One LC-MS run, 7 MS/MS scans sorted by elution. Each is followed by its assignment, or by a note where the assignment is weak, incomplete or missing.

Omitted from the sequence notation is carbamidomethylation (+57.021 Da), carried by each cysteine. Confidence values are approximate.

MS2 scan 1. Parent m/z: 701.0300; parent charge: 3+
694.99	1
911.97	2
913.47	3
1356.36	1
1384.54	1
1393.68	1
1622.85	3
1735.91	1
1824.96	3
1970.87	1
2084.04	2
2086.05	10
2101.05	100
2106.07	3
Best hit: FMSLFDKHNKLDHEIAR
ID confidence: tentative
Measured neutral mass: 2100.068 Da
Fragment annotation:
911.97 y15^2
1622.85 y13
1735.91 y14

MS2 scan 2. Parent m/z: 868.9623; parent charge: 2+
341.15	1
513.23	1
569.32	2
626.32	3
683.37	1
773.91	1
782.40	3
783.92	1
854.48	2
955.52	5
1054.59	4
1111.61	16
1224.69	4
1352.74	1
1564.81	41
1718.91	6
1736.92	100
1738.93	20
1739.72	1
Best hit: ATPDQLGVTAVDAHTLK
ID confidence: good
Modifications: none
Elemental formula: C75H125N21O26
Theoretical neutral mass: 1735.9105 Da
Precursor mass error: -0.2 ppm
Protein: Periplasmic murein peptide-binding protein MppA (mppA, P77348)
Protein positions: 151-167
Measured neutral mass: 1735.910 Da
Fragment annotation:
341.15 PDQ internal
513.23 b5
626.32 b6
773.91 y15-H2O^2
782.40 b8
854.48 y8
955.52 y9
1054.59 y10
1111.61 y11
1224.69 y12
1352.74 y13
1564.81 y15
1736.92 prec

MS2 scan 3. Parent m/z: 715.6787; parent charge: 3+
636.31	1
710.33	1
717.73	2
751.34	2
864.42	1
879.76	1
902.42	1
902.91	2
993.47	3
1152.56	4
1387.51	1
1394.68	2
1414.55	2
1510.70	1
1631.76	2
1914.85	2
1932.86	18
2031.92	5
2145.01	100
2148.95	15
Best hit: LVEGDHNIDCKIDGFGPMK
ID confidence: good
Modifications: only the fixed ones
Elemental formula: C92H145N25O30S2
Theoretical neutral mass: 2144.0031 Da
Precursor mass error: +5.2 ppm
Protein: Protein YjdM (yjdM, P0AFJ3)
Protein positions: 84-102
Measured neutral mass: 2144.014 Da
Fragment annotation:
636.31 y6
751.34 y7
864.42 y8
902.42 y16^2
902.91 y16^2 13C
993.47 b9
1152.56 y10
1394.68 b12
1631.76 y14
1914.85 y17-H2O
1932.86 y17
2031.92 y18
2145.01 prec

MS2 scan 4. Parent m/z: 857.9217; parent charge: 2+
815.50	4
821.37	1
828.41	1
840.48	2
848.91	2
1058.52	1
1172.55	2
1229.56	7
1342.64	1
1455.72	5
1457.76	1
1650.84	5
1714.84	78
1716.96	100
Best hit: MQLIGGTWYGGEM[Oxidation]KK
ID confidence: good
Other candidates: MQLIGGTW[Oxidation]YGGEMKK, speculative
The peaks do not settle the modification site.
Modifications: oxidation on M13
Elemental formula: C76H119N19O22S2
Theoretical neutral mass: 1713.8218 Da
Precursor mass error: +4.1 ppm
Protein: Phosphoenolpyruvate carboxykinase (ATP) (pckA, Q8X733)
Protein positions: 199-213
Measured neutral mass: 1713.829 Da
Fragment annotation under the best match:
828.41 y7
848.91 prec-H2O^2
1172.55 y10
1229.56 y11
1342.64 y12
1455.72 y13

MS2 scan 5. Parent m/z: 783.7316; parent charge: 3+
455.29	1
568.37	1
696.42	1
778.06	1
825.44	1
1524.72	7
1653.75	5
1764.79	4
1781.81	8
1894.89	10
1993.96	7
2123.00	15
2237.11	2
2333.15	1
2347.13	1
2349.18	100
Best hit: ILEVLQEPDNHHVSAEDLYK
ID confidence: good
Modifications: none
Elemental formula: C104H161N27O35
Theoretical neutral mass: 2348.1648 Da
Precursor mass error: +3.5 ppm
Protein: Ferric uptake regulation protein (fur, P0A9B1)
Protein positions: 22-41
Measured neutral mass: 2348.173 Da
Fragment annotation:
455.29 b4
568.37 b5
696.42 b6
778.06 prec-NH3^3
1653.75 y14
1764.79 y15-NH3
1781.81 y15
1894.89 y16
1993.96 y17
2123.00 y18
2349.18 prec

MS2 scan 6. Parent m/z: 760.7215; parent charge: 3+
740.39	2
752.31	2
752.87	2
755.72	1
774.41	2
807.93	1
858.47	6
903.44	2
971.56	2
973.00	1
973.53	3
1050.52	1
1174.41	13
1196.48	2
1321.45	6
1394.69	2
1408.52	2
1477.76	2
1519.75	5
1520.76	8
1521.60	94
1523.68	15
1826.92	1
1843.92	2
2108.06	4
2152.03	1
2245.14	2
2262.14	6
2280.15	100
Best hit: ATYTQTHMDFIIEAFKHVK
ID confidence: good
Modifications: none
Elemental formula: C105H158N26O29S
Theoretical neutral mass: 2279.1409 Da
Precursor mass error: +0.8 ppm
Protein: Tryptophanase (tnaA, Q8XB34)
Protein positions: 425-443
Measured neutral mass: 2279.143 Da
Fragment annotation:
807.93 y13^2
858.47 y7
971.56 y8
973.00 y16^2
1196.48 b10
1477.76 y12
1826.92 y15-NH3
1843.92 y15
2108.06 y17
2280.15 prec

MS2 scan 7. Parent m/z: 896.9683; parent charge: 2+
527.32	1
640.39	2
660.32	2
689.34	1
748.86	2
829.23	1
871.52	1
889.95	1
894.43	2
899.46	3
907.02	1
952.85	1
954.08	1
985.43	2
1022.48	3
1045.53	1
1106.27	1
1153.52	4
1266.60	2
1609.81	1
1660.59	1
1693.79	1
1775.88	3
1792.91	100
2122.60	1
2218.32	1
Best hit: LALTQLMQSFHYGQR
ID confidence: good
Modifications: none
Elemental formula: C80H125N23O22S
Theoretical neutral mass: 1791.9090 Da
Precursor mass error: +7.3 ppm
Protein: Ras-like GTPase YcjX (ycjX, P76046)
Protein positions: 304-318
Measured neutral mass: 1791.922 Da
Fragment annotation:
527.32 b5
660.32 y5
689.34 y11-NH3^2
894.43 y7
1022.48 y8
1153.52 y9
1266.60 y10
1792.91 prec

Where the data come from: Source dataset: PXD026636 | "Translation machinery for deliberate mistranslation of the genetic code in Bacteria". The sample comes from Escherichia coli. The digesting enzyme was trypsin. Instrument for these spectra: timsTOF Pro.